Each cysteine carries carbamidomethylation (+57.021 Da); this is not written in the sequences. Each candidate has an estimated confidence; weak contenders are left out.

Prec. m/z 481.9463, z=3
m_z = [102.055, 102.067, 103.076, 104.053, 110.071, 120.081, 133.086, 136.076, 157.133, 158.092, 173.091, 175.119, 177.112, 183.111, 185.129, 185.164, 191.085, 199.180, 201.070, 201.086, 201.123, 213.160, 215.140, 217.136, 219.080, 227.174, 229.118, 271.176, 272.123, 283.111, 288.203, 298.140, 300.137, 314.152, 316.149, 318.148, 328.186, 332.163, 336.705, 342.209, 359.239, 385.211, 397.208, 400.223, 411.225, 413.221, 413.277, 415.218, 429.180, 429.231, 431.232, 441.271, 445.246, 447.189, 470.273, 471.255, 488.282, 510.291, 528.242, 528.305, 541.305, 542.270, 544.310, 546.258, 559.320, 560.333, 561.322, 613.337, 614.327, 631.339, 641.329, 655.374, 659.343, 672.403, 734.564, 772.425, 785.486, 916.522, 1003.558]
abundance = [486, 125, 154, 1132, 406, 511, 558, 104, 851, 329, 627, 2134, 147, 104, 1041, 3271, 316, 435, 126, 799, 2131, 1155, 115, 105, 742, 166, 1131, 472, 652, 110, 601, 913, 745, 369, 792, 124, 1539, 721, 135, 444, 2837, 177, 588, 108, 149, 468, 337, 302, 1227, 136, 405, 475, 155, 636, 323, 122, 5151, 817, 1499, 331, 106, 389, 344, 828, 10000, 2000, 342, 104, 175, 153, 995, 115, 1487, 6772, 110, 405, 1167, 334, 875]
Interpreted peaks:
102.055,imm. E
104.053,imm. M
157.133,internal LA-CO
158.092,y1-NH3
173.091,internal AE-CO
175.119,y1
183.111,internal IS-H2O
185.129,internal LA
185.164,a2
191.085,internal SM-CO
199.180,internal IL-CO
201.070,internal SM-H2O
201.086,internal AE
201.123,internal IS
213.160,b2
219.080,internal SM
227.174,internal IL
229.118,internal ID
271.176,y2-NH3
272.123,internal AEA
288.203,y2
298.140,internal DIS-H2O
314.152,internal ISM-H2O
316.149,internal DIS
328.186,b3
332.163,internal ISM
336.705,y6++
342.209,y3-NH3
359.239,y3
385.211,internal LAEA
411.225,y11+++
413.277,a4
429.231,internal IDIS
441.271,b4
445.246,internal ISMI
447.189,internal DISM
470.273,y4-H2O
471.255,y4-NH3
488.282,y4
510.291,b5-H2O
528.305,b5
541.305,y5-H2O
559.320,y5
641.329,b6-H2O
655.374,y6-NH3
659.343,b6
672.403,y6
772.425,b7
785.486,y7
916.522,y8
1003.558,y9
Suggested sequence: VIDISMILAEAIR (confident)
Modified residues: none
Elemental formula: C64H114N16O19S
Calculated monoisotopic mass: 1442.8167 Da
Bond coverage: 11 of 12
Precursor neutral mass: 1442.817 Da
Order not fixed by the main ion series: V1-I2

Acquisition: The sample was obtained from Homo sapiens. Recorded for this sample: strain: HCA2-hTert; material: primary fibroblasts; genotype: ATG5 knockout; treatment: heavy SILAC labeling (13C6 Arg, 13C6 Lys); time: 4 days of labeling; medium: SILAC MEM with 15% dialyzed FBS; setting: confluent quiescent culture; fraction: 7. Ions fragmented via HCD.